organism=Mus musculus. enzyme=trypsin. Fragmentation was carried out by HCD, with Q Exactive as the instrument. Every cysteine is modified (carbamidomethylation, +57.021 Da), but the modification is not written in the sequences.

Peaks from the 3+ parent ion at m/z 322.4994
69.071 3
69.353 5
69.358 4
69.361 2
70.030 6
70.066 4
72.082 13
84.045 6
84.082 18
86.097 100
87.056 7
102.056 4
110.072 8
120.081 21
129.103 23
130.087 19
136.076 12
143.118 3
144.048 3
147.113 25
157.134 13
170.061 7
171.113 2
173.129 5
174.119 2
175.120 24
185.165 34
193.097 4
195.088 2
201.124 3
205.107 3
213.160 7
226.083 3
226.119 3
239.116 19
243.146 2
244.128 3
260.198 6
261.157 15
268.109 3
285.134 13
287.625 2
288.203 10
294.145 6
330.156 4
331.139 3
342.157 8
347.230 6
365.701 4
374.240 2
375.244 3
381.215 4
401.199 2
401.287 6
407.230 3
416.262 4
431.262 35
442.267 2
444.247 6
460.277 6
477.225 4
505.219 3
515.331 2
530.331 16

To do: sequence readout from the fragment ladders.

The precursor's neutral mass is 964.476 Da, given m/z 322.4994 and charge 3+.

Reading the y ions from the C-terminus, with water plus a proton (19.018) as the start:
y1 147.113: +128.095 = K
y2 260.198: +113.085 = L/I
y3 347.230: +87.032 = S
Beyond the last y ion, up to the whole peptide (MH+): 618.25 = a stretch of undetermined residues

b ions: N-terminus first, starting mass one proton (1.007):
b2 285.134: +284.127 = possibly F + H
b3 342.157: +57.023 = G
b4 505.219: +163.062 = Y

Given the precursor mass, the b ion at 505.219 and the y ion at 347.230 break bonds that are 114.04 apart: N

Reading, N- to C-terminus: [284.127 Da]GYNSLK (unresolved stretches are given as masses). L stands for leucine or isoleucine, which have the same mass.

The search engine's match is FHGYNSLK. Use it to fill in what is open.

The gap of 284.127 is FH, calculated 284.127.
Total: 964.477 Da calculated, 964.476 Da from the precursor.

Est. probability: 99%
Ions assigned:
- 84.08: imm. K-NH3
- 86.10: imm. L/I
- 87.06: imm. N
- 110.07: imm. H
- 120.08: imm. F
- 129.10: y1-H2O
- 130.09: y1-NH3
- 136.08: imm. Y
- 147.11: y1
- 174.12: y3^2+
- 260.20: y2
- 285.13: b2
- 342.16: b3
- 347.23: y3
- 401.20: y7-NH3^2+
- 444.25: y4-NH3
- 477.23: a4
- 505.22: b4